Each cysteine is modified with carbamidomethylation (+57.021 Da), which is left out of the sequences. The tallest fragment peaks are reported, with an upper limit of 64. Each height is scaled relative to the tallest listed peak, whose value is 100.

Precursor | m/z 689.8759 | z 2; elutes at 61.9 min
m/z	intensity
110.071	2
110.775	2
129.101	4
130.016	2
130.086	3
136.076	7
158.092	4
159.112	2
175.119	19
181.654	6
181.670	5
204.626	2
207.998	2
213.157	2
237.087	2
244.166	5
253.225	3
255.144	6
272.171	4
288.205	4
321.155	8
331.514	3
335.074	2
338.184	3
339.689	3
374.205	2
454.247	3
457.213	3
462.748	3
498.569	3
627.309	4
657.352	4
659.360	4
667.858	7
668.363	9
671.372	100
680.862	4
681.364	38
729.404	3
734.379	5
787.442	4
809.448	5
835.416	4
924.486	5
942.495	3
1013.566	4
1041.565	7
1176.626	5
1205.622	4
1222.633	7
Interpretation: RGENIGLTTVYR, probability 99%
Mods: none | Precursor mass error: +0.6 ppm | Explained intensity: 35% | Source protein: Zinc uptake regulation protein (zur, P9WN85) | Protein's organism: Mycobacterium tuberculosis | Measured neutral mass: 1377.737 Da | Residues whose order the peaks leave open: G2-N4, G6-T9
Fragment ions:
m/z 136.076: Imm-Y
m/z 158.092: y1-17
m/z 175.119: y1
m/z 321.155: y2-17
m/z 338.184: y2
m/z 457.213: b4
m/z 462.748: b9-18^2
m/z 680.862: prec-18^2
m/z 681.364: prec-17^2
m/z 809.448: y7
m/z 924.486: b9-18
m/z 942.495: b9
m/z 1013.566: a10
m/z 1041.565: b10
m/z 1205.622: y11-17
m/z 1222.633: y11

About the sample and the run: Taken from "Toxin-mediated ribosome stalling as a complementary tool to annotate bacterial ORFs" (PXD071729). The sample was sourced from Mycobacterium tuberculosis H37Rv. Proteolysis: trypsin. The measurements were made on Orbitrap Eclipse.